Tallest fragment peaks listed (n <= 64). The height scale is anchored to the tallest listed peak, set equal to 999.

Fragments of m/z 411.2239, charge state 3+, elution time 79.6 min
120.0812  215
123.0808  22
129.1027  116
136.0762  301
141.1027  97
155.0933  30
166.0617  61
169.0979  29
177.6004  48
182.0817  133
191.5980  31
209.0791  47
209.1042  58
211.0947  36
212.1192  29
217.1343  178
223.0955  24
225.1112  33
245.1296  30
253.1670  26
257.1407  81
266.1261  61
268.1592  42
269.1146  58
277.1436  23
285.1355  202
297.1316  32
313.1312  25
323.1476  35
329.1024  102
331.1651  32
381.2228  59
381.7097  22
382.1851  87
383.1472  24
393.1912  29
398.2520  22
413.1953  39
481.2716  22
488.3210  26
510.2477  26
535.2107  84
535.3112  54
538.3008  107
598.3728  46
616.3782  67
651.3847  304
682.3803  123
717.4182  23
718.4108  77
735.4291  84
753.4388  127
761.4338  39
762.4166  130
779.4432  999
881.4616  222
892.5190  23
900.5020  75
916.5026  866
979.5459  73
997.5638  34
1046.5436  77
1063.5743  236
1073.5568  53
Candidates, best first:
1) APFHQLRISY (0.99)
Modified residues: none; Chemical formula: C58H86N16O14; Mass error: -0.9 ppm; Bond coverage: 7 of 9; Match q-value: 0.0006; Neutral mass: 1230.650 Da; Stretches of unproven order: A1-P2, R7-I8
What each peak is:
y(1): 182.0817
y(2): 269.1146
y(4): 538.3008
y(5): 651.3847
y(6): 779.4432
y(7): 916.5026
y(8): 1063.5743
b(2): 169.0979
y(6)-H2O: 761.4338
y(6)-NH3: 762.4166
y(6)-H2O++: 381.2228
y(6)-NH3++: 381.7097
y(8)-NH3: 1046.5436
a(2): 141.1027
internal PF-CO: 217.1343
internal PF: 245.1296
internal FH-CO: 257.1407
internal HQ: 266.1261
internal FH: 285.1355
internal QLR: 398.2520
internal FHQ: 413.1953
internal PFHQ: 510.2477
internal HQLR: 535.3112
imm F: 120.0812
imm Y: 136.0762

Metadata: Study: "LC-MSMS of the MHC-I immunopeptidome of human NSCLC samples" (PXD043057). Organism(s): Homo sapiens. The sample: material: lung tumor tissue; clinical group: non-small cell lung carcinoma; extract: MHC class I immunoprecipitation (W6/32), eluted peptides. Keep in mind that nobody digested this sample with a protease before measuring it. Recorded on orbitrap.